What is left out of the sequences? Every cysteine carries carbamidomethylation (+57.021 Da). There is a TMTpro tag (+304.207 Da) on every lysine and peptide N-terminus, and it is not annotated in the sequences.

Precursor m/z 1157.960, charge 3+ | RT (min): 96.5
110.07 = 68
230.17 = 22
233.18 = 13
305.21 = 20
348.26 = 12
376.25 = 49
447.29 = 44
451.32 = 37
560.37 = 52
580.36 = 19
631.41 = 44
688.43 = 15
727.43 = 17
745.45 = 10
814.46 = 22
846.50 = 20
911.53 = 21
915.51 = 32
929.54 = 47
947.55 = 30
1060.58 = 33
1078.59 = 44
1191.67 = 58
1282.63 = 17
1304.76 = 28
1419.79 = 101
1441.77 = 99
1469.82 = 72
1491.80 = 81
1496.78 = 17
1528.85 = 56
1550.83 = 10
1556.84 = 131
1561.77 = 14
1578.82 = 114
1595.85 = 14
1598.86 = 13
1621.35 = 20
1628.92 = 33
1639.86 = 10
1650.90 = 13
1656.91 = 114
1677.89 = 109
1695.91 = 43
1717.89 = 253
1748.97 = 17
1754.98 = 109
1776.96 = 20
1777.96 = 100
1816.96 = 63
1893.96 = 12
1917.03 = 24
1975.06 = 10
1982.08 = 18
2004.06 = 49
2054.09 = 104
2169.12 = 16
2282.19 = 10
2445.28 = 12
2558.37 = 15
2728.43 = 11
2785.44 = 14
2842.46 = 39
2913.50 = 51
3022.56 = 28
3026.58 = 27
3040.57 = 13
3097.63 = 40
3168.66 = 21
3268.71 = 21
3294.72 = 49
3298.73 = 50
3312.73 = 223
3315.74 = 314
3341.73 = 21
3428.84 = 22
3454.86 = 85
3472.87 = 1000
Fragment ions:
451.32 → y1
580.36 → y2
727.43 → y3
814.46 → y4
915.51 → y5
1469.82 → y11
1598.86 → y12
1695.91 → y13
376.25 → b1
447.29 → b2
560.37 → b3
631.41 → b4
688.43 → b5
745.45 → b6
846.50 → b7
947.55 → b8
1078.59 → b9
1191.67 → b10
1304.76 → b11
1441.77 → b12
1578.82 → b13
1677.89 → b14
1776.96 → b15
1777.96 → y14-NH3
929.54 → b8-H2O
1060.58 → b9-H2O
348.26 → a1
1550.83 → a13
1748.97 → a15
110.07 → imm(H)
305.21 → whole tag
Putative peptide: AALAGGTTMIIDHVVPEPGSSLLTSFEK plus a sodium ion in place of a proton (+21.982 Da), site not determined 90%

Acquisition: Sample species: Rattus norvegicus. Sample details: material: hippocampus; time: aged (70 weeks old at start); tmt mix: ethanol gavage and water gavage rats; fraction: 8. The digesting enzyme was trypsin. Analysis was carried out on Q Exactive HF.